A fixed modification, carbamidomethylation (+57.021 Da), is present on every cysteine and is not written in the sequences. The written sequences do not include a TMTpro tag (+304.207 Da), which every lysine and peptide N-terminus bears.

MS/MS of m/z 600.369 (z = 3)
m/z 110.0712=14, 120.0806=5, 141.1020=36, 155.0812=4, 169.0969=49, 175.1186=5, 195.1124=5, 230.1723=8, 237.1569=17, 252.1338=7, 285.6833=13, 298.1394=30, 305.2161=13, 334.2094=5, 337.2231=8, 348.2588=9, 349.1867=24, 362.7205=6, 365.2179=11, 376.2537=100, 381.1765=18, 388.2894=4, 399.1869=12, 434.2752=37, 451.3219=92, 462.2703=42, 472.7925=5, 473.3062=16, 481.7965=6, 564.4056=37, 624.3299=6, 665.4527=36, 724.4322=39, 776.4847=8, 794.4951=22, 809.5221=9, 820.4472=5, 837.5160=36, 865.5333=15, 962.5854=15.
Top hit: APPPGLPAETIK
Chance of being right: 99%
Modifications: only the fixed ones | Formula: C71[13C]14H141N15[15N]4O22 | Theoretical neutral mass: 1798.0850 Da | Bond coverage: 9 of 11 | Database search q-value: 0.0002 | From protein: Cyclin-dependent kinase 4 (CDK4, P11802) | Position in protein: 107-118 | Protein's organism: Homo sapiens | Measured neutral mass: 1798.085 Da | Residues the ladder does not order: P3-G5
Fragment ions:
451.3219: y1 +K
564.4056: y2 +I
665.4527: y3 +T
794.4951: y4 +E
865.5333: y5 +A
962.5854: y6 +P
481.7965: y6(2+)
376.2537: b1 +A
473.3062: b2 +P
724.4322: b5 +PPG
837.5160: b6 +L
776.4847: y4-18
472.7925: y6-18(2+)
348.2588: a1
809.5221: a6
141.1020: internal PA-28
155.0812: internal PG
169.0969: internal PA
195.1124: internal PP
252.1338: internal PPG
298.1394: internal PAE
349.1867: internal PPPG
365.2179: internal PPGL
399.1869: internal PAET
462.2703: internal PPPGL
305.2161: tag ion

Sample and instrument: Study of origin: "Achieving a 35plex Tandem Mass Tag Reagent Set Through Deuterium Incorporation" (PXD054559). The sample was obtained from Homo sapiens. Sample conditions: material: cells. enzyme=trypsin. Fragmentation technique: HCD.